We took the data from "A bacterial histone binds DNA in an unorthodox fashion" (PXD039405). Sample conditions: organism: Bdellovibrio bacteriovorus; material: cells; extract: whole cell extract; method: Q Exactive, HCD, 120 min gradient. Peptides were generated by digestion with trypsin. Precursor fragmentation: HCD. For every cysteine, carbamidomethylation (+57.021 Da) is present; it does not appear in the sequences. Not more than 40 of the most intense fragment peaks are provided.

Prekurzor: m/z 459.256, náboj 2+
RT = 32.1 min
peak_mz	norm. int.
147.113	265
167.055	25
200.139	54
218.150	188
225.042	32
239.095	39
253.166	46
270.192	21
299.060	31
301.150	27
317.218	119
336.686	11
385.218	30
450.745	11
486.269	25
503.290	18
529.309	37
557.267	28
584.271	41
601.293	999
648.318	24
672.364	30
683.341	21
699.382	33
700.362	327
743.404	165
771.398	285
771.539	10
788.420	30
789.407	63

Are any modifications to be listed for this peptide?
No reportable modification.

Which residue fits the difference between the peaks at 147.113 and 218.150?
Peak-to-peak difference 71.037; matches alanine (A), residue mass 71.037.

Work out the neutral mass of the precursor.
A neutral mass of 916.497 Da follows from (m/z − 1.00728) × 2.

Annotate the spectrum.
b5 = 601.293, b6 = 700.362, b7 = 771.398, y1 = 147.113, y2 = 218.150, a7 = 743.404, y3 = 317.218, y2-H2O = 200.139, b2-NH3 = 253.166, b5-NH3 = 584.271, b3 = 385.218, a6 = 672.364, b5++ = 301.150, b4 = 486.269, y6 = 648.318, b6-NH3 = 683.341, b2 = 270.192, precursor-NH3++ = 450.745

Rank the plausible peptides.
IRDTDVAK
Match confidence: almost certain, 99%

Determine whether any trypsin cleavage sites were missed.
Missed cleavage count: 1; located after R2.

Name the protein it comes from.
Flagellin (AZI87_09635, A0A162H1G5, Bdellovibrio bacteriovorus), residues 234 to 241 (other genes whose proteins hold it: 3).